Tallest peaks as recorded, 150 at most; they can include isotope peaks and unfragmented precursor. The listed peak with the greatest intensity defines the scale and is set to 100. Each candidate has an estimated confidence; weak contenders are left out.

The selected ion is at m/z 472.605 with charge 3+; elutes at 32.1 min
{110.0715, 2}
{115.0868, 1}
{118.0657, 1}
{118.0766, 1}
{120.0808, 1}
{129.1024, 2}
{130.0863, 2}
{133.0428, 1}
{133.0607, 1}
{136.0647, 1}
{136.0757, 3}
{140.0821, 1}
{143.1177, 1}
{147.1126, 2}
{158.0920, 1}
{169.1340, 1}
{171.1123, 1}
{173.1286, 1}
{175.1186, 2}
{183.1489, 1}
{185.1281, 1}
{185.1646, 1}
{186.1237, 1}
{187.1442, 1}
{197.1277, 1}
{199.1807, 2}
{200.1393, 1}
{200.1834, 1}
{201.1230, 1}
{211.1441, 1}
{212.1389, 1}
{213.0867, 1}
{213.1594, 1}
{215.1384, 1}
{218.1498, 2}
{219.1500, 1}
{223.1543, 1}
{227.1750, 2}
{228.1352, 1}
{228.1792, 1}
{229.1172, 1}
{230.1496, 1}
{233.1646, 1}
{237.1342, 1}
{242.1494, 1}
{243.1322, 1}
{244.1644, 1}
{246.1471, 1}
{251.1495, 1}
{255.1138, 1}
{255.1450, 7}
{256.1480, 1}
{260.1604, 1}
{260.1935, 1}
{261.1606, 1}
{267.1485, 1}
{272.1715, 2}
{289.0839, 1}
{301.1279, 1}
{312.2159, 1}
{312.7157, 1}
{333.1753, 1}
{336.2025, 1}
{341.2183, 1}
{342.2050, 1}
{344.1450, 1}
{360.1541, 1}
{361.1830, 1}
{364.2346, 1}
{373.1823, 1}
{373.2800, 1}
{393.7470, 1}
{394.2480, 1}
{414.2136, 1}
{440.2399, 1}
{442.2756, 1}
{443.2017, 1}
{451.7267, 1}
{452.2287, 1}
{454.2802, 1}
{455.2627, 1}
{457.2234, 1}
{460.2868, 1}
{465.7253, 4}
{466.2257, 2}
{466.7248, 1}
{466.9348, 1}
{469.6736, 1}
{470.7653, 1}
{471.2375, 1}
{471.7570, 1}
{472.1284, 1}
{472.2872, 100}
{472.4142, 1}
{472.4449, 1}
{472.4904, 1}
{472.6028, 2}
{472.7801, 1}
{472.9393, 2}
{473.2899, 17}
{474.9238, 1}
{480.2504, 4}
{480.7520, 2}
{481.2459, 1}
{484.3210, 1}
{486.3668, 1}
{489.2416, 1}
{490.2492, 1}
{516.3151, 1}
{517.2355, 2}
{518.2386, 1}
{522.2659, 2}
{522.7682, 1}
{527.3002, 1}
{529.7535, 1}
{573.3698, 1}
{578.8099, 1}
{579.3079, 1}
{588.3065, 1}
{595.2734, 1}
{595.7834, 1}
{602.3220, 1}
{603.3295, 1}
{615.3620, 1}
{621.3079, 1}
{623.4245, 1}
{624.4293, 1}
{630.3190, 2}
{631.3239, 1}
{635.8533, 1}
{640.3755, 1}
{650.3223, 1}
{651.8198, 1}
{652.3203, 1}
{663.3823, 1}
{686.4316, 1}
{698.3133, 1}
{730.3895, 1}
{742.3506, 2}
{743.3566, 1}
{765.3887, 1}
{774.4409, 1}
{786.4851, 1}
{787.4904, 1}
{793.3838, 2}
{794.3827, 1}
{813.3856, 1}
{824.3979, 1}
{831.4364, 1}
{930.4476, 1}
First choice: RTDSGLYHILLK 99%
Elemental formula: C64H106N18O18
Theoretical neutral mass: 1414.7932 Da
Matched intensity: 20%
Cleavages seen: 8 of 11
From protein: non-specific serine/threonine protein kinase (PSYICH_LOCUS4557, A0A9P0CR31)
Protein positions: 5886-5897
Organism: Psylliodes chrysocephalus
Order taken from the database: R1-D3, S4-G5
Interpreted peaks: y(1) = 147.1126, y(2) = 260.1935, y(3) = 373.2800, y(3)^2 = 187.1442, y(4) = 486.3668, y(5) = 623.4245, y(5)^2 = 312.2159, y(6) = 786.4851, y(6)^2 = 393.7470, b(3) = 373.1823, b(5) = 517.2355, b(6) = 630.3190, b(7) = 793.3838, b(8) = 930.4476, b(8)^2 = 465.7253, b(9)^2 = 522.2659, b(10)^2 = 578.8099, y(1)-H2O = 129.1024, y(1)-NH3 = 130.0863, a(5) = 489.2416, a(6) = 602.3220, a(7) = 765.3887, prec-NH3^3 = 466.9348, prec^3 = 472.6028, int. HIL = 364.2346, int. LYH = 414.2136, int. GLYH = 471.2375, int. LYHI = 527.3002, immonium H = 110.0715, immonium Y = 136.0757, y(5)^2 M+1 = 312.7157, y(6)^2 M+1 = 394.2480, b(8)^2 M+1 = 466.2257, b(8)^2 M+2 = 466.7248, prec^3 M+1 = 472.9393, a(5) M+1 = 490.2492, b(5) M+1 = 518.2386, b(9)^2 M+1 = 522.7682, b(10)^2 M+1 = 579.3079, a(6) M+1 = 603.3295, y(5) M+1 = 624.4293, b(6) M+1 = 631.3239, y(6) M+1 = 787.4904, b(7) M+1 = 794.3827
Likely also present: ITDMIVPR (2+, m/z 472.77): y(1) = 175.1186, b(2) = 215.1384, y(2) = 272.1715, y(4) = 484.3210, y(5) = 615.3620, y(6) = 730.3895, y(7) = 831.4364

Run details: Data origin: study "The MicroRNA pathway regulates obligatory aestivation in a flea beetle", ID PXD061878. Species: Psylliodes chrysocephalus. Recorded for this sample: material: whole body, adult females (pool of 4). The sample was digested using trypsin. Acquired on Q Exactive with HCD.